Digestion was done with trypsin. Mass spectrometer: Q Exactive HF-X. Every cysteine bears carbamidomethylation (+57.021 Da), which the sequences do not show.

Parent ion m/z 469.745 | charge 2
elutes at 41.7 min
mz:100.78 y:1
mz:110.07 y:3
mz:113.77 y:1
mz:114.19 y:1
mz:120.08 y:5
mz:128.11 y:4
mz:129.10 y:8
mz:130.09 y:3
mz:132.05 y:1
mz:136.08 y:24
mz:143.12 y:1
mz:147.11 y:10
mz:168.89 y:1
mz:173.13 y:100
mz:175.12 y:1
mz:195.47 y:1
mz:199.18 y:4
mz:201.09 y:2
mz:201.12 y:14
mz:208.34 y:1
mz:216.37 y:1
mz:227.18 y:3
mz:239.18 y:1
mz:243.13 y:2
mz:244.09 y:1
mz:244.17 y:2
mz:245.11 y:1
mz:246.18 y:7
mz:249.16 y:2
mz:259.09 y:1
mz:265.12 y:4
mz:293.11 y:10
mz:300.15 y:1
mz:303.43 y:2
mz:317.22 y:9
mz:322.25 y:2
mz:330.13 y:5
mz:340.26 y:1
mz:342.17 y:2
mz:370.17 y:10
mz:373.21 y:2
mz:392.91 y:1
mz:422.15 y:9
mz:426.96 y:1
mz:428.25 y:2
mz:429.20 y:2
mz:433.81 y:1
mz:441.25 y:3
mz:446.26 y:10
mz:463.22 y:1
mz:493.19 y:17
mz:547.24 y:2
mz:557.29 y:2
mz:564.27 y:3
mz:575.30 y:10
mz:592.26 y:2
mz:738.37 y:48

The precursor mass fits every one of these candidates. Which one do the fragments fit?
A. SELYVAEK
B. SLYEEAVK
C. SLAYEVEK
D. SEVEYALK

Candidate B, SLYEEAVK.

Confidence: 0.99
Assignments: y(1) +K at 147.11 | y(2) +V at 246.18 | y(3) +A at 317.22 | y(4) +E at 446.26 | y(5) +E at 575.30 | y(6) +Y at 738.37 | b(2) +SL at 201.12 | y(1)-H2O at 129.10 | y(1)-NH3 at 130.09 | y(4)-H2O at 428.25 | y(5)-H2O at 557.29 | a(2) at 173.13 | internal EA at 201.09 | internal EE at 259.09 | internal YE-CO at 265.12 | internal YE at 293.11 | internal EAV at 300.15 | internal EEA at 330.13 | internal YEE at 422.15 | internal EEAV at 429.20 | internal YEEA at 493.19 | Imm-Y at 136.08